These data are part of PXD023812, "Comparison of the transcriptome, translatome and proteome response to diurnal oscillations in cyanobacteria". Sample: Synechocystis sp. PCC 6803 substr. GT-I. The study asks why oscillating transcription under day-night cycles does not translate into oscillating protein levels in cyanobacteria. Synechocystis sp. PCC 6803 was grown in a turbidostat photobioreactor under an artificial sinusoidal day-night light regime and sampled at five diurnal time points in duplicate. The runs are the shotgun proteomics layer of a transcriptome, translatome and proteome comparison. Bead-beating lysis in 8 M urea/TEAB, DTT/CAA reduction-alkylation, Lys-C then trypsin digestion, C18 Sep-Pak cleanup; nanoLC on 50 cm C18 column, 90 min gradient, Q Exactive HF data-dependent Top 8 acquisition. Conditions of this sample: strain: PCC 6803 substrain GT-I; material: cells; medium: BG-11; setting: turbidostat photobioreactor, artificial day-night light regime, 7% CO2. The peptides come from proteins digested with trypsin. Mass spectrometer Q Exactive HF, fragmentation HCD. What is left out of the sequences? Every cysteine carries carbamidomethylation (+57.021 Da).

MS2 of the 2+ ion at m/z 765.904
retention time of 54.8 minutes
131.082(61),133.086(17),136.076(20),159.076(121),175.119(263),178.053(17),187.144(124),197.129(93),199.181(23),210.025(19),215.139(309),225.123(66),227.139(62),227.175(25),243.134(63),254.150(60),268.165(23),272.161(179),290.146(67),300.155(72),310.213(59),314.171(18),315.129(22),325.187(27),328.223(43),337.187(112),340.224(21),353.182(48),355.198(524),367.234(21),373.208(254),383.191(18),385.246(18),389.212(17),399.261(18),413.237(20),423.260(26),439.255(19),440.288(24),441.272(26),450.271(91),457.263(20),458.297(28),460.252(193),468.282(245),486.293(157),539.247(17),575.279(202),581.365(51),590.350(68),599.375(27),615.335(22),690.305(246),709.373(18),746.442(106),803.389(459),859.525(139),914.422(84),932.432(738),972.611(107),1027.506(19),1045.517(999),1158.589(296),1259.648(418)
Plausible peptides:
1. SAITLLEIDDAVDR - 0.99
PTMs: none; Calculated mass: 1529.7937 Da; Bonds covered: 12 of 13; Protein: ATP-dependent zinc metalloprotease FtsH 2 (ftsH2, Q55700); Protein's organism: Synechocystis sp.; Neutral mass: 1529.793 Da; Order taken from the database: S1-A2
Assigned peaks: a2+ at 131.082, b2+ at 159.076, y1+ at 175.119, internal IT-CO at 187.144, internal IT-H2O at 197.129, internal LL-CO at 199.181, internal IT at 215.139, internal LE-H2O at 225.123, internal LL at 227.175, internal LE at 243.134, b3-H2O+ at 254.150, b3+ at 272.161, y2+ at 290.146, internal ITL-H2O at 310.213, internal ITL at 328.223, b4-H2O+ at 355.198, b4+ at 373.208, y3+ at 389.212, internal AITL at 399.261, internal TLLE at 457.263, a5+ at 458.297, y4+ at 460.252, b5-H2O+ at 468.282, b5+ at 486.293, y5+ at 575.279, b6-H2O+ at 581.365, b6+ at 599.375, y6+ at 690.305, y7+ at 803.389, y8-H2O+ at 914.422, y8+ at 932.432, y9-H2O+ at 1027.506, y9+ at 1045.517, y11+ at 1259.648